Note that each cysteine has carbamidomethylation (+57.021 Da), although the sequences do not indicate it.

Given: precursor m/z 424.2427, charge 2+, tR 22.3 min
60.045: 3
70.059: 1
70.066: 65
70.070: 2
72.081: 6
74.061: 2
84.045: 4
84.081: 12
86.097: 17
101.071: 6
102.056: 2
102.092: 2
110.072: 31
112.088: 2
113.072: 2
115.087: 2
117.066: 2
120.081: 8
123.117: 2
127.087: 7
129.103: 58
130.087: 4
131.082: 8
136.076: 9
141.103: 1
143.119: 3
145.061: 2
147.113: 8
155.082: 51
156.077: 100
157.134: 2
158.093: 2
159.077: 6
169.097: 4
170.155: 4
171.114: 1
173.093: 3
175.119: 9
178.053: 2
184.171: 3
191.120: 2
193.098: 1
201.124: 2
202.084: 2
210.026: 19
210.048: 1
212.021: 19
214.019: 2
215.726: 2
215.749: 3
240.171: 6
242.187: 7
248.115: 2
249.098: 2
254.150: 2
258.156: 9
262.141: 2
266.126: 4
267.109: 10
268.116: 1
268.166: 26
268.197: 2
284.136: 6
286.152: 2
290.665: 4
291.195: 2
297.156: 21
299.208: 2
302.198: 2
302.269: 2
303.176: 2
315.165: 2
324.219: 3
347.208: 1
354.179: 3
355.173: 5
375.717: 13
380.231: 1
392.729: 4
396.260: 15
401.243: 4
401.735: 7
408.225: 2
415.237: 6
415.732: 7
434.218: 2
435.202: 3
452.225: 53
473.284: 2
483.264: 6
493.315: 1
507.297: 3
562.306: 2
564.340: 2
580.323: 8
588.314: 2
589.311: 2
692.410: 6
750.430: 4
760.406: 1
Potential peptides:
1. PGLKPAQH [0.99]
Elemental formula: C38H62N12O10
Theoretical neutral mass: 846.4712 Da
Error: -0.4 ppm
Intensity explained: 65%
Bond coverage: 7 of 7
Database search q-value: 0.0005
Precursor neutral mass: 846.471 Da
Peptide ends: one end was not made by the enzyme
Interpreted peaks: y(1) 156.077; y(2) 284.136; y(3) 355.173; y(4) 452.225; y(5) 580.323; y(5)(2+) 290.665; y(6)(2+) 347.208; y(7) 750.430; y(7)(2+) 375.717; b(2) 155.082; b(3) 268.166; b(4) 396.260; b(5) 493.315; b(7) 692.410; y(2)-H2O 266.126; y(2)-NH3 267.109; y(4)-H2O 434.218; y(4)-NH3 435.202; a(2) 127.087; a(3) 240.171; precursor-H2O(2+) 415.237; precursor-NH3(2+) 415.732; internal-PA-CO 141.103; internal-GL-CO 143.119; internal-PA 169.097; internal-GL 171.114; internal-LK 242.187; internal-PAQ 297.156; internal-GLK 299.208; imm. P 70.066; imm. Q-NH3 84.045; imm. K-NH3 84.081; imm. L/I 86.097; imm. Q 101.071; imm. H 110.072

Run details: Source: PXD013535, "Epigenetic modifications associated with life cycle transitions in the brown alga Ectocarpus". The origin of the sample is Ectocarpus siliculosus. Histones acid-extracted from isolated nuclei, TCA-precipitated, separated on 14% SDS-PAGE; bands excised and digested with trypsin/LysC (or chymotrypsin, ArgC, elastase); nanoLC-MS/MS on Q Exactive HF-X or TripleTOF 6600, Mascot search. The peptides come from proteins digested with trypsin. The fragmentation method was HCD, and the measurements were made on Q Exactive HF-X.